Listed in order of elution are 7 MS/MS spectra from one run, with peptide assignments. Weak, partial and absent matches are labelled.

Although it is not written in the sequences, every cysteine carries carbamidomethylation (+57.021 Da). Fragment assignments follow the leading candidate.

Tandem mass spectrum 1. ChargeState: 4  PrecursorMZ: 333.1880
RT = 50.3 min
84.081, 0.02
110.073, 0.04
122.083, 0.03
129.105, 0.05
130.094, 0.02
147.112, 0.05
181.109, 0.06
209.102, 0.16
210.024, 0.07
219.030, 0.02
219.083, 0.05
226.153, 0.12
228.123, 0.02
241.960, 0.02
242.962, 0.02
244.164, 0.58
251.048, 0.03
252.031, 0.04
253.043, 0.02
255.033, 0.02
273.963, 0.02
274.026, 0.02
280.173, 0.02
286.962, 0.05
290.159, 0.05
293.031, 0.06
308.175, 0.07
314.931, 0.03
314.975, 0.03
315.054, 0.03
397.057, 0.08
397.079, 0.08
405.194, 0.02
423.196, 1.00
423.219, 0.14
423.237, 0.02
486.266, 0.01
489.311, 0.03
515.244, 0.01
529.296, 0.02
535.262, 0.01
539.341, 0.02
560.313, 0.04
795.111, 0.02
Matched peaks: nothing assigned
Peptide candidates: no confident match

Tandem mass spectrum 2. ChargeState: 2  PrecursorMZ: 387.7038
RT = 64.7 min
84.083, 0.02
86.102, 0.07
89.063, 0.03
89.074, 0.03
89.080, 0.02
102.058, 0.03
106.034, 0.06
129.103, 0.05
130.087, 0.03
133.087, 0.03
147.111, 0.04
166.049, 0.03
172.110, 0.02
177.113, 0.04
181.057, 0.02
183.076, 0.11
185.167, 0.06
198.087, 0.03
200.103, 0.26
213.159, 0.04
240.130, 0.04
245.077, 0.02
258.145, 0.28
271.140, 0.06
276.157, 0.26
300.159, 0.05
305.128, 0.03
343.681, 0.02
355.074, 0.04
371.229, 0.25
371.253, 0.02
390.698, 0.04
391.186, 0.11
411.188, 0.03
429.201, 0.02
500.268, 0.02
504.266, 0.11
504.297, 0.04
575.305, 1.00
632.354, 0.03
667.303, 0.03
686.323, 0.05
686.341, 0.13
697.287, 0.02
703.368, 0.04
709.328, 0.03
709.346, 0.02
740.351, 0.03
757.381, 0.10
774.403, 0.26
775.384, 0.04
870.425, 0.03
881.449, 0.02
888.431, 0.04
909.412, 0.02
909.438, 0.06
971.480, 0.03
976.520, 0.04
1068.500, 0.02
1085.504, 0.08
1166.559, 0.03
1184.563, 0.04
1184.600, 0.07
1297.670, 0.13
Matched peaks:
* 147.111 = y1
* 276.157 = y2
* 391.186 = y3
* 504.266 = y4
* 575.305 = y5
* 703.368 = y6
* 200.103 = b2
* 271.140 = b3
* 129.103 = y1-H2O
* 130.087 = y1-NH3
* 258.145 = y2-H2O
* 686.341 = y6-NH3
* 183.076 = b2-NH3
* 172.110 = a2
* 774.403 = precursor
* 245.077 = int. DE
* 429.201 = int. ALDE
Peptide candidates:
1) AQALDEK [0.99]
Elemental formula: C32H55N9O13
Precursor error: +1.4 ppm
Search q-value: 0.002

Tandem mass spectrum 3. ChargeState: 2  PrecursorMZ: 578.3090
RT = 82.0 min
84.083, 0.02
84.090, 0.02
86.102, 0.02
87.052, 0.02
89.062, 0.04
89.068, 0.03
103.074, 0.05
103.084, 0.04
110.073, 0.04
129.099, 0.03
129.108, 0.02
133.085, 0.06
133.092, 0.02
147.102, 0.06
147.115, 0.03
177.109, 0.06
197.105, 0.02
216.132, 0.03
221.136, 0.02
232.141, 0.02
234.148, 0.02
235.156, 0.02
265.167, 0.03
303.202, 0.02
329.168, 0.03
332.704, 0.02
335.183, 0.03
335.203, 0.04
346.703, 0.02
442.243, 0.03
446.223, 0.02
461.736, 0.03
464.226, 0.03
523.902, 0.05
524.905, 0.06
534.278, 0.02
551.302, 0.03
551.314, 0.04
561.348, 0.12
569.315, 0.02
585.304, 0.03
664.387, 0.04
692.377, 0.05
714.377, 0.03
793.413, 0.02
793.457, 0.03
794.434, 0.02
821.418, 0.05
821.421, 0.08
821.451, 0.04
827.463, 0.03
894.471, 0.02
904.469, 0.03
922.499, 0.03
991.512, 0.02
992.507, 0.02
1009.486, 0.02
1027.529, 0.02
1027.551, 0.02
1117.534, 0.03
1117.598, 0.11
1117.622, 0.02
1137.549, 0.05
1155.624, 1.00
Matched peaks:
* 147.115 = y1
* 234.148 = y2
* 714.377 = y6
* 827.463 = y7
* 442.243 = b4
* 692.377 = b6
* 821.421 = b7
* 461.736 = b8 2+
* 216.132 = y2-H2O
* 446.223 = y4-H2O
* 197.105 = b2-NH3
* 904.469 = b8-H2O
* 991.512 = b9-H2O
* 664.387 = a6
* 569.315 = precursor-H2O 2+
* 110.073 = immonium H
* 992.507 = b9-H2O iso1
Peptide candidates:
1) GRDIHLETSK [0.99]
Elemental formula: C48H82N16O17
Precursor error: -0.8 ppm
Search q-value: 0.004

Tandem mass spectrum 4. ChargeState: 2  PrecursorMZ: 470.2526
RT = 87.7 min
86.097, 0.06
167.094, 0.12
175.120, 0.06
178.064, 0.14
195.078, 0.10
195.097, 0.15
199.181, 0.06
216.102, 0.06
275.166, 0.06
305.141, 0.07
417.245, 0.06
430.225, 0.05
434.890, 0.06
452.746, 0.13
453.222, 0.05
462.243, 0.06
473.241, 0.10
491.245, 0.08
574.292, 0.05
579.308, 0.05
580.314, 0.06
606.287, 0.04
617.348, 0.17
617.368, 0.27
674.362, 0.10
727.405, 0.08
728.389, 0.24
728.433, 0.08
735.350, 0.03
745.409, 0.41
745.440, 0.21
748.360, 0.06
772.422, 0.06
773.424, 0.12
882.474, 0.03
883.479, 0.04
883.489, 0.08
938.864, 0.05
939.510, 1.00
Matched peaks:
* 175.120 = y1
* 417.245 = y3
* 617.368 = y5
* 745.409 = y6
* 882.474 = y7
* 727.405 = y6-H2O
* 728.389 = y6-NH3
* 305.141 = b3-H2O
* 748.360 = b7-NH3
* 167.094 = a2
* 86.097 = immonium L/I
Peptide candidates:
1) GHQSLIER [0.99]
Elemental formula: C39H66N14O13
Precursor error: -2.9 ppm
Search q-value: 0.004

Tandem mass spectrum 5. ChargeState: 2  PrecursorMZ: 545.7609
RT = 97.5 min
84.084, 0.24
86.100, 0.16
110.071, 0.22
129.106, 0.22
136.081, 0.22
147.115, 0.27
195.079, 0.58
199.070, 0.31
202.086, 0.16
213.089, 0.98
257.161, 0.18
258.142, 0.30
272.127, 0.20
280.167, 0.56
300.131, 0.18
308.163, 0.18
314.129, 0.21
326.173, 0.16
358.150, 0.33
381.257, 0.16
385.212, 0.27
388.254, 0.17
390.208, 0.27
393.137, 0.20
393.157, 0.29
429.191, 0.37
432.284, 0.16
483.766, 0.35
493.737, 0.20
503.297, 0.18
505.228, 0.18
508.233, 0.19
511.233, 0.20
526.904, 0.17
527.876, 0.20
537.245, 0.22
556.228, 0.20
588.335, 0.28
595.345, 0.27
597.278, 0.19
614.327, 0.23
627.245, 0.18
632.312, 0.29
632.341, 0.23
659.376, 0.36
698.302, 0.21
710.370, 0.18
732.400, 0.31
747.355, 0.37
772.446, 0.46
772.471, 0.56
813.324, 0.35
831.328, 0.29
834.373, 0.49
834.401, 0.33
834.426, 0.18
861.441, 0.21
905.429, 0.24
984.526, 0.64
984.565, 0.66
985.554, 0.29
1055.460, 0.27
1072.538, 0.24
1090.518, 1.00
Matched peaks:
* 147.115 = y1
* 432.284 = y4
* 595.345 = y5
* 732.400 = y6
* 861.441 = y7
* 831.328 = b7
* 813.324 = b7-H2O
* 202.086 = a2
* 537.245 = precursor-NH3 2+
* 1090.518 = precursor
* 110.071 = immonium H
Peptide candidates:
1) NDEHYTALK [0.90]
Elemental formula: C47H71N13O17
Precursor error: -1.7 ppm
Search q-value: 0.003

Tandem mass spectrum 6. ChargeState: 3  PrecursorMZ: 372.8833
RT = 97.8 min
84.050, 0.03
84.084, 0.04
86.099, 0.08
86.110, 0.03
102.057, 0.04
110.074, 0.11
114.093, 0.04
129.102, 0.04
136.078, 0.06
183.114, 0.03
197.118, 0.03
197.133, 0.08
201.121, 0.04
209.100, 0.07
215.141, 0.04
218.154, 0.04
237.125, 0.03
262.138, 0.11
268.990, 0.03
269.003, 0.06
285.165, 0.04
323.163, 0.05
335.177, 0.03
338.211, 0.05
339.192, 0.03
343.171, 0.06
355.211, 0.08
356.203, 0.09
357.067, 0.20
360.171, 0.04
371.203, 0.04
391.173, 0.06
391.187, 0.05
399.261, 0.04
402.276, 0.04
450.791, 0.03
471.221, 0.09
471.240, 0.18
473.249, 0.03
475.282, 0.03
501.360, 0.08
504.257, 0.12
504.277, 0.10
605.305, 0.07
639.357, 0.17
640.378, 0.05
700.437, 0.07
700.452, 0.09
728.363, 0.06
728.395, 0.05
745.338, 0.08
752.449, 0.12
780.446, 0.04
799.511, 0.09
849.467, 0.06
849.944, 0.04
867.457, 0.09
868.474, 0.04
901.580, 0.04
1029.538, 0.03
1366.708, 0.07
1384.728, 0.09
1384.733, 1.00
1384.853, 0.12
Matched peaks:
* 402.276 = y3
* 501.360 = y4
* 700.452 = y6
* 799.511 = y7
* 450.791 = y8 2+
* 129.102 = y1-H2O
* 102.057 = a1
Peptide candidates:
1) ESTVAQVVRK [0.90]
Elemental formula: C47H85N15O16
Precursor error: -1.6 ppm
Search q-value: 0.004

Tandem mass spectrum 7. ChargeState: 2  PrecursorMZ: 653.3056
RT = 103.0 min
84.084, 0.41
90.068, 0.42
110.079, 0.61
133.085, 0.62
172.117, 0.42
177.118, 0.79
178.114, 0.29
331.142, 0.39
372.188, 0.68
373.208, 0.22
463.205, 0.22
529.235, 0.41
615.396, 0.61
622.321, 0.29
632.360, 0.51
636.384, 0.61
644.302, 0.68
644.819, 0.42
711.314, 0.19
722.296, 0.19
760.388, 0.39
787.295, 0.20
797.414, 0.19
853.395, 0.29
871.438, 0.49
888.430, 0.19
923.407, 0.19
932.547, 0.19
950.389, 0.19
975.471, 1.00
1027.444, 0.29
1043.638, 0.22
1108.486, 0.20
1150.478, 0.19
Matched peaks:
* 760.388 = y6
* 888.430 = y7
* 975.471 = y8
* 331.142 = b3
* 372.188 = y3-NH3
* 787.295 = b7-NH3
* 1027.444 = b9-H2O
* 644.302 = precursor-H2O 2+
Peptide candidates:
1) QAMSQEEIQNK [0.60]

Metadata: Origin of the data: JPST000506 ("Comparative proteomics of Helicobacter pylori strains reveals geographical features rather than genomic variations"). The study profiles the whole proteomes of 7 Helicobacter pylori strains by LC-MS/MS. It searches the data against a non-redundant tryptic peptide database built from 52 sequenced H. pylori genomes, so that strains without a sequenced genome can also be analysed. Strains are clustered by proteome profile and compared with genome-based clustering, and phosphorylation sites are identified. The sample: organism: Helicobacter pylori. Protease used: trypsin.